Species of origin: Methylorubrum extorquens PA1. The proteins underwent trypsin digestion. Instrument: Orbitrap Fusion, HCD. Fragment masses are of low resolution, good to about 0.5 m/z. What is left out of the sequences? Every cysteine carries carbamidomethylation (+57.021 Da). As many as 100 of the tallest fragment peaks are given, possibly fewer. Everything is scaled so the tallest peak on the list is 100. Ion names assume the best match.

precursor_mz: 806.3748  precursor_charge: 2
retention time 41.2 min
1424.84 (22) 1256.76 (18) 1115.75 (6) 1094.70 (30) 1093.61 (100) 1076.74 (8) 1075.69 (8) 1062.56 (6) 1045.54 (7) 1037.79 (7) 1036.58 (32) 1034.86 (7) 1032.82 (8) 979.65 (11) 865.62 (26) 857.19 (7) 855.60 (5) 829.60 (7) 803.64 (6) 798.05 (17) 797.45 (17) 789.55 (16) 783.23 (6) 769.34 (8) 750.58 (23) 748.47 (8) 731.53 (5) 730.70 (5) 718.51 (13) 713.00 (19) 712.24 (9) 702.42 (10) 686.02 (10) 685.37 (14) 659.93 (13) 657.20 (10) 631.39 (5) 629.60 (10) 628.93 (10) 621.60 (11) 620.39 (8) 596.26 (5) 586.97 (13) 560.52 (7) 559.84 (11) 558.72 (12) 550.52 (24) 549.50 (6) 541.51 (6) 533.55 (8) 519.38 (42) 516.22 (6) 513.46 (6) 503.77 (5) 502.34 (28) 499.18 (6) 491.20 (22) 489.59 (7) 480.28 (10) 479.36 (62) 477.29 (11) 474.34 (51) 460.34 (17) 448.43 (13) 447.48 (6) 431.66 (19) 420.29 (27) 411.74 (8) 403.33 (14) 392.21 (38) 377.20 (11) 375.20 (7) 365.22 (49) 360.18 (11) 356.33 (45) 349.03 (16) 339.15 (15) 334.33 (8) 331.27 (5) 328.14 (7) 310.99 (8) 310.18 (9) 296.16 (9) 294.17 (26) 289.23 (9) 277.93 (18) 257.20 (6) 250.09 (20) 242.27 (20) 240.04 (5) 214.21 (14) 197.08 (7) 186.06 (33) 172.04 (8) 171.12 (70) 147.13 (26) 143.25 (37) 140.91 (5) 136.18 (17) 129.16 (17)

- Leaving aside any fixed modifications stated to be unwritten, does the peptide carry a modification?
  No reportable modification.

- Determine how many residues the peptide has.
  Residues: 16.

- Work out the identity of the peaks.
  y1+ +K = 147.13; y2+ +F = 294.17; y3+ +A = 365.22; y4+ +N = 479.36; y5+ +A = 550.52; y6+ +A = 621.60; y7+ +E = 750.58; y8+ +D = 865.62; y9+ +N = 979.65; y10+ +G = 1036.58; y11+ +G = 1093.61; y12+ +Y = 1256.76; y12++ = 628.93; y13++ +N = 686.02; b2+ +VA = 171.12; b3+ +A = 242.27; b4+ +N = 356.33; b5+ +Y = 519.38; b11+ = 1062.56; y1-H2O+ = 129.16; y11-H2O+ = 1075.69; b4-NH3+ = 339.15; b5-NH3+ = 502.34; b11-NH3+ = 1045.54; b12-H2O+ = 1115.75; a2+ = 143.25; a3+ = 214.21; p-H2O++ = 797.45; Imm-Y = 136.18; y4+ isotope = 480.28; y11+ isotope = 1094.70

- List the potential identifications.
  VAANYGGNDEAANAFK
Confidence: 99%

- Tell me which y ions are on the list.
  y1, y2, y3, y4, y5, y6, y7, y8, y9, y10, y11, y12 and y13.

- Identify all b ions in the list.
  b2, b3, b4, b5 and b11.

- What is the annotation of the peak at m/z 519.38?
  At m/z 519.38: b5+, corresponding to the first 5 residues (VAANY), charge 1+.

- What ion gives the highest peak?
  At m/z 1093.61 the ion is y11+, which denotes the last 11 residues (GGNDEAANAFK), charge 1+.